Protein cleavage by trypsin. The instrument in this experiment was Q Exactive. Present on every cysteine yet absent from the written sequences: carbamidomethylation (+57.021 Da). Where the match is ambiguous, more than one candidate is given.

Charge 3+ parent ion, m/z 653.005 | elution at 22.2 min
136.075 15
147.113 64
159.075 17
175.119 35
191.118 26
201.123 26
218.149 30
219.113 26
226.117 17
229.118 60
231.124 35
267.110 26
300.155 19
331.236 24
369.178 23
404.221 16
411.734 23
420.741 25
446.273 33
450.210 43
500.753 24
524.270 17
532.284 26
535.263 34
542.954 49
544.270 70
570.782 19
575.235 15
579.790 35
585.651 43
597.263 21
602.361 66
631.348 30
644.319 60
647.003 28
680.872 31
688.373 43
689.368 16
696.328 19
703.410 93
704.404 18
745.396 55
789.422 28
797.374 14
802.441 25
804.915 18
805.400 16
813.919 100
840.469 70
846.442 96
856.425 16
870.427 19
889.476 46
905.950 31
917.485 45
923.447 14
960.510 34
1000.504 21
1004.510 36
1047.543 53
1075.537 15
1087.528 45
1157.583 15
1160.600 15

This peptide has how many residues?
A total of 18 residues.

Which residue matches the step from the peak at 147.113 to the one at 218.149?
The residue mass of alanine (A) is 71.037, which matches the gap of 71.036.

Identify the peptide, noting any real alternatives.
SDKHEVTLSASAERDLAK
Certainty: 0.99

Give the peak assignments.
m/z 147.113: y1
m/z 201.123: y2-NH3
m/z 218.149: y2
m/z 300.155: int DLA
m/z 331.236: y3
m/z 450.210: b4-H2O
m/z 524.270: y10++
m/z 542.954: y15+++
m/z 585.651: y16+++
m/z 597.263: b5
m/z 602.361: y5
m/z 631.348: y12++
m/z 647.003: precursor-H2O+++
m/z 680.872: y13++
m/z 696.328: b6
m/z 745.396: y14++
m/z 797.374: b7
m/z 802.441: y7
m/z 804.915: y15-H2O++
m/z 805.400: y15-NH3++
m/z 813.919: y15++
m/z 870.427: b16++
m/z 889.476: y8
m/z 905.950: b17++
m/z 960.510: y9
m/z 1047.543: y10
Probably mixed in: FASCHTGVGLTR [z=2] - y1 175.119, b2 219.113, y4 446.273, y7 703.410, y8 840.469, y9 1000.504, y10 1087.528